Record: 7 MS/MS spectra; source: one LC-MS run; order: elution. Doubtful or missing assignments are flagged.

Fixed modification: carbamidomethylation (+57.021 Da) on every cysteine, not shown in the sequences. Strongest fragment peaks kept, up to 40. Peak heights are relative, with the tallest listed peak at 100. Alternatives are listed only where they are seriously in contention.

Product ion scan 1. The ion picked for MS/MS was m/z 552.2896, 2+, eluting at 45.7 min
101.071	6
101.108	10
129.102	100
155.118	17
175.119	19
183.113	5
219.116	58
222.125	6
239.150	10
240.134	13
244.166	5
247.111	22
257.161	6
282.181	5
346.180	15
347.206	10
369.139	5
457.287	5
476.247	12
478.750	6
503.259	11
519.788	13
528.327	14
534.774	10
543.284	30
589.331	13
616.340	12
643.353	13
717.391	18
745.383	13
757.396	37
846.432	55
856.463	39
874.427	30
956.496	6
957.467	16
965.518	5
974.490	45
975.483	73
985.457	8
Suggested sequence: KQEQLETAR isolated at M+1 (prob. 75%) or KQ[Deamidated]EQLETAR (prob. 15%)
Explained peaks, taking the likeliest candidate:
- 846.432: y7
- 974.490: y8
- 543.284: precursor-NH3++
- 175.119: y1
- 717.391: y6
- 957.467: y8-NH3
- 240.134: b2-NH3
- 589.331: y5
- 476.247: y4
- 101.108: a1
- 239.150: b2-H2O
- 347.206: y3
- 101.071: imm Q
- 257.161: b2

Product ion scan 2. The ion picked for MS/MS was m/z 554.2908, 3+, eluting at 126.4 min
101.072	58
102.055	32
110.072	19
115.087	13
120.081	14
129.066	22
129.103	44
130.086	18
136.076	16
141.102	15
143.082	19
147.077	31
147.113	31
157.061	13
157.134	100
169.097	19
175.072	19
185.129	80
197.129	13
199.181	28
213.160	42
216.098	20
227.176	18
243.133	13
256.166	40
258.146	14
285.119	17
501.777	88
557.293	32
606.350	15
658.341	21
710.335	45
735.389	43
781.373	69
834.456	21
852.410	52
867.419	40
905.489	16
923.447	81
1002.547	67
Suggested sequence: SSQLLEPAVEETTKK isolated at M+1 (prob. 90%)
Explained peaks:
- 501.777: y9++
- 1002.547: y9
- 101.072: imm Q
- 129.103: y1-H2O
- 735.389: y6
- 102.055: imm E
- 557.293: y10-H2O++
- 147.113: y1
- 147.077: a2
- 658.341: b6
- 834.456: y7
- 175.072: b2
- 130.086: y1-NH3
- 285.119: b3-H2O
- 905.489: y8
- 606.350: y5
- 157.061: b2-H2O

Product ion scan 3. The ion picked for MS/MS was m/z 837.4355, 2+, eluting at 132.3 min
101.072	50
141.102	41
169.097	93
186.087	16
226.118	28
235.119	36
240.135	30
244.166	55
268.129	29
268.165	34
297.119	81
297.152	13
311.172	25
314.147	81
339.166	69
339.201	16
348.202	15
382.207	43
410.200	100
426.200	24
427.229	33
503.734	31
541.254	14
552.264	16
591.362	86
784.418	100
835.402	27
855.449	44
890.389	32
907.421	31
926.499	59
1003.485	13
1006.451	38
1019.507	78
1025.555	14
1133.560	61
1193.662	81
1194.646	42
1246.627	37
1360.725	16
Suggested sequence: QGQIINPSEDPHLPK isolated at M+1 (prob. 90%)
Explained peaks:
- 410.200: b4-NH3
- 591.362: y5
- 297.119: b3-NH3
- 314.147: b3
- 1019.507: y9
- 1133.560: y10
- 244.166: y2
- 101.072: a1
- 1246.627: y11
- 427.229: b4
- 186.087: b2
- 348.202: int. PHL

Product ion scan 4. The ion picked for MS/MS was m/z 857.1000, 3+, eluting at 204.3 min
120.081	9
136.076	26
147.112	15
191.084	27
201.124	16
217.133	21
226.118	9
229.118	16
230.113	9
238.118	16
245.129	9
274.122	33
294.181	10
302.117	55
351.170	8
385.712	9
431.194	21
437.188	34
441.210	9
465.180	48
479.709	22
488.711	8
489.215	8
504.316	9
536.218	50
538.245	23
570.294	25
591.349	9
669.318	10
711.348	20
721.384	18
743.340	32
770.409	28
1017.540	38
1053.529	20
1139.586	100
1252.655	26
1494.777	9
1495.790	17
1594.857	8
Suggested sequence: [Acetyl]-MQYAPNTQVEILPQGHESPIFK (prob. 90%)
Explained peaks:
- 1139.586: y10
- 302.117: b2
- 536.218: b4
- 465.180: b3
- 1017.540: y18++
- 437.188: a3
- 274.122: a2
- 1252.655: y11
- 136.076: imm Y
- 570.294: y10++
- 229.118: int. VE
- 201.124: int. VE-CO
- 147.112: y1
- 294.181: y2
- 669.318: int. PNTQVE
- 441.210: int. PNTQ
- 120.081: imm F
- 504.316: y4
- 591.349: y5
- 230.113: int. TQ
- 1494.777: y13
- 226.118: int. PQ

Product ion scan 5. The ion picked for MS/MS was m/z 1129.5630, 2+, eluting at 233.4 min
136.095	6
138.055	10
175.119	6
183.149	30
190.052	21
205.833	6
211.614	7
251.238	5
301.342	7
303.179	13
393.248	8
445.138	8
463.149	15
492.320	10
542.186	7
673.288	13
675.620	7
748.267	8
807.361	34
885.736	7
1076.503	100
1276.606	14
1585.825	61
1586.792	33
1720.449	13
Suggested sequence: [Acetyl]-M[Oxidation]EGSPIPVLTVPTAPYEDQR (prob. 90%)
Explained peaks:
- 1076.503: y9
- 1585.825: y14
- 807.361: y6
- 190.052: b1
- 463.149: b4
- 1276.606: y11
- 303.179: y2
- 673.288: b6
- 445.138: b4-H2O
- 175.119: y1

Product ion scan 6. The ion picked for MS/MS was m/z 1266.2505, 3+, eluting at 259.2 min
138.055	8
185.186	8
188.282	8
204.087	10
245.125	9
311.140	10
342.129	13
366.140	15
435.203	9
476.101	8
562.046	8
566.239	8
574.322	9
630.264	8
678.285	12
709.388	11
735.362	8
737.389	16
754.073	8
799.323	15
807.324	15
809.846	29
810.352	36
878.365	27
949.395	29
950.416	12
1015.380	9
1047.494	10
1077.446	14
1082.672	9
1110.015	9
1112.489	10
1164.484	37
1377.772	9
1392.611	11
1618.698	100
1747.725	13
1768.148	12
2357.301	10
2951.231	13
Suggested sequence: YFLAELLSEPNQTENDALEPEDLSQAAEQDEMR isolated at M+1 (prob. 90%)
Explained peaks:
- 1618.698: y14
- 1164.484: y10
- 810.352: y14++ iso1
- 809.846: y14++
- 949.395: y8
- 878.365: y7
- 737.389: b6
- 807.324: y6
- 1077.446: y9
- 1747.725: y15
- 342.129: int. PED
- 678.285: y5
- 1392.611: y12
- 709.388: a6
- 311.140: b2
- 435.203: y3

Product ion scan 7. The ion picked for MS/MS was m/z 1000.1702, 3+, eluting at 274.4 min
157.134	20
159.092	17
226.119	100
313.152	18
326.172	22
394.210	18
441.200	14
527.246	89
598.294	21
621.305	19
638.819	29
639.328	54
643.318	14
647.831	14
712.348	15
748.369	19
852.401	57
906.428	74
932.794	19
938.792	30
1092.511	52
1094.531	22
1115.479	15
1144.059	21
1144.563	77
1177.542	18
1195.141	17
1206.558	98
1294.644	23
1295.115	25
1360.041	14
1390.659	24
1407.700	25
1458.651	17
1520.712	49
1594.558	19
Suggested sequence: ALPQSVDPLDIETVEAINWGLDSYSHK isolated at M+1 (prob. 85%) or something else (prob. 15%)
Explained peaks:
- 1206.558: y10
- 527.246: int. PQSVD
- 1144.563: y20++ iso1
- 906.428: y8
- 1092.511: y9
- 1390.659: y12
- 1294.644: y23++
- 326.172: int. DPL
- 1144.059: y20++
- 157.134: a2
- 621.305: y5
- 313.152: int. PQS
- 159.092: imm W
- 441.200: int. DPLD

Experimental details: Species: Homo sapiens. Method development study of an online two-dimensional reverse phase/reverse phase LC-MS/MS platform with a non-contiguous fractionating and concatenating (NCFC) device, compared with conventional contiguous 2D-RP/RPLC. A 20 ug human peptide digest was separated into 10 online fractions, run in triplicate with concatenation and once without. Sample conditions: fraction: 09. Proteolysis was carried out with trypsin. MS2 fragmentation method: HCD.